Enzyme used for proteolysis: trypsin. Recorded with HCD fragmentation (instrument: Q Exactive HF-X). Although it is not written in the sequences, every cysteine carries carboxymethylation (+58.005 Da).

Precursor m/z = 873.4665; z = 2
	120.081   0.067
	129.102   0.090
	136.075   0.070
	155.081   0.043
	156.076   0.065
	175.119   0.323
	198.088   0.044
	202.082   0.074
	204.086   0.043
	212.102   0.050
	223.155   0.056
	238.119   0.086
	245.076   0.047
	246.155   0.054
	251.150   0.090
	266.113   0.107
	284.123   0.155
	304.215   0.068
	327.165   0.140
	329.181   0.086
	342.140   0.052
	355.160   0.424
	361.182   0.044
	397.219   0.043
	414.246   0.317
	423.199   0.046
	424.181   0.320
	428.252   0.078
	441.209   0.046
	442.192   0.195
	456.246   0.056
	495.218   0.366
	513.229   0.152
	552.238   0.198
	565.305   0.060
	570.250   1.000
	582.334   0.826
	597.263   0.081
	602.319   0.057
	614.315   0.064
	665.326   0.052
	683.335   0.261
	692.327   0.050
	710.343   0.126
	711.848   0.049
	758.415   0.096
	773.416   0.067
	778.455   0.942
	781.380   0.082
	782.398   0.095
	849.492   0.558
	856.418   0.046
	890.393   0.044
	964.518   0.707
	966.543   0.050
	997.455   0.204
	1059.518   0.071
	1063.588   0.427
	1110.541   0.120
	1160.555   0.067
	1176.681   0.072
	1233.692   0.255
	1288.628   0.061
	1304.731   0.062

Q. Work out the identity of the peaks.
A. y1 +R 175.12 | y2 +A 246.16 | y4 +PA 414.25 | y6 +PA 582.33 | y8 +PV 778.46 | y9 +A 849.49 | y10 +D 964.52 | y11 +V 1063.59 | y12 +L 1176.68 | y13 +G 1233.69 | y14 +A 1304.73 | b3 +(pyro)-QTA 284.12 | b4 +A 355.16 | b5 +S 442.19 | b6 +A 513.23 | b7 +G 570.25 | b8 +L 683.34 | b9 +V 782.40 | y4-NH3 397.22 | y6-NH3 565.31 | y17-H2O^2+ 758.42 | b3-H2O 266.11 | b5-H2O 424.18 | b6-H2O 495.22 | b7-H2O 552.24 | b8-H2O 665.33 | a4 327.17 | internal-SAGL 329.18

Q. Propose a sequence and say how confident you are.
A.
1. (pyro)-QTAASAGLVDAPVPAPAAR 99%
Likely interfering peptide: HLGDSSLATDLPSAKDDFEEDNNE/3 at m/z 873.72, with b2 251.15 | b4 423.20 | b6 597.26 | b7 710.34 | b8 781.38 | b10 997.46 | b11 1110.54